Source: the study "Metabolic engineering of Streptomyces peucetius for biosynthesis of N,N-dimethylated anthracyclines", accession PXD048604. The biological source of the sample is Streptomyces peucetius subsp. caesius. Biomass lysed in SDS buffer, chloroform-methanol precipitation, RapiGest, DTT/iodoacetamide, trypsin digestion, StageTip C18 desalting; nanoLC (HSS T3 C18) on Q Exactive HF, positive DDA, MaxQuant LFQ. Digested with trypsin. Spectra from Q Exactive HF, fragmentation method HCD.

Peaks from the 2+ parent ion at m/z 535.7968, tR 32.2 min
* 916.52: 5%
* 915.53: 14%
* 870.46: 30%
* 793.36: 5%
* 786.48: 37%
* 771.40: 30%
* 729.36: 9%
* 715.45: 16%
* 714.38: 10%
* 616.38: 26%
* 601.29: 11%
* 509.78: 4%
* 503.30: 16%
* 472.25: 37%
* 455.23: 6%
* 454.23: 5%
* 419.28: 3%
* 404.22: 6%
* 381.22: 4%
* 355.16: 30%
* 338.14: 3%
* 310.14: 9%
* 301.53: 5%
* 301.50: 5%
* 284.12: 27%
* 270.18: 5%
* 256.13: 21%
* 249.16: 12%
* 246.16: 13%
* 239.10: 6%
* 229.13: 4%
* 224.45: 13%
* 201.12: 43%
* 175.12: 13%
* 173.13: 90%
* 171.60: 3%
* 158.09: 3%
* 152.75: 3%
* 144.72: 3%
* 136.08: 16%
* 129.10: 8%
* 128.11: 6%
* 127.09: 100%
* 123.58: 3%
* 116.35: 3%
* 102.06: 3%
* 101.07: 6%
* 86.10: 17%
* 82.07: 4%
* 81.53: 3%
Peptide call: TVVGLEPEAR
Confidence: confident
PTMs: none
Elemental formula: C46H79N13O16
Monoisotopic mass: 1069.5768 Da
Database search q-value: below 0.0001
Annotation: 173.13 = a2, 201.12 = b2, 472.25 = y4, 771.40 = y7, 870.46 = y8, 86.10 = immonium L/I, 246.16 = y2, 175.12 = y1, 601.29 = y5, 714.38 = y6, 455.23 = y4-NH3, 270.18 = internal-VGL, 229.13 = y2-NH3, 158.09 = y1-NH3
Likely interfering peptide: DPAAVSALIGR, charge 2, m/z 535.30; its peaks: 284.12 = b3, 355.16 = b4, 454.23 = b5, 616.38 = y6, 786.48 = y8